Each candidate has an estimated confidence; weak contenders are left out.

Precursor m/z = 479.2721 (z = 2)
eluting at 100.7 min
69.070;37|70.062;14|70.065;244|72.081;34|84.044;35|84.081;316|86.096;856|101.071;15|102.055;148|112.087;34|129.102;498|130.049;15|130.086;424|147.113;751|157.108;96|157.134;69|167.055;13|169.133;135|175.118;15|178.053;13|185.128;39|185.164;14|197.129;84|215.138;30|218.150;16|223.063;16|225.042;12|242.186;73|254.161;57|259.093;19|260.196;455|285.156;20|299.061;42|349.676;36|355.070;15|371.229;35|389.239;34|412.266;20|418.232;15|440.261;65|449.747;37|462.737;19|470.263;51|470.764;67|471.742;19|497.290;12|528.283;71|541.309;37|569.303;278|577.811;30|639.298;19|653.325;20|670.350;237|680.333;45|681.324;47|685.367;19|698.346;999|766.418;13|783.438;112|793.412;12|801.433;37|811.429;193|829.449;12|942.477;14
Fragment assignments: y1 +K (147.113) | y2 +I (260.196) | y3 +E (389.239) | y7 (801.433) | b2 +RP (254.161) | b4 +SV (440.261) | b5 +E (569.303) | b5^2 (285.156) | b6 +E (698.346) | b6^2 (349.676) | b7 +I (811.429) | y1-H2O (129.102) | y1-NH3 (130.086) | y2-H2O (242.186) | y3-H2O (371.229) | b6-H2O (680.333) | b6-NH3 (681.324) | b7-H2O (793.412) | a4 (412.266) | a5 (541.309) | a6 (670.350) | a7 (783.438) | prec-H2O^2 (470.263) | EE internal (259.093) | P immonium (70.065) | V immonium (72.081) | E-H2O immonium (84.044) | K-NH3 immonium (84.081) | L/I immonium (86.096) | E immonium (102.055) | R-NH3 immonium (112.087)
Candidate: RPSVEEIK (99%)
Modified residues: none; Calculated mass: 956.5291 Da; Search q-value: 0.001; Neutral mass: 956.530 Da; Order not shown by the fragments: S3-V4

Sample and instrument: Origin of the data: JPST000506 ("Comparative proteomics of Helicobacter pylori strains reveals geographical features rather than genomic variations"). Sample conditions: organism: Helicobacter pylori. Enzyme used for proteolysis: trypsin.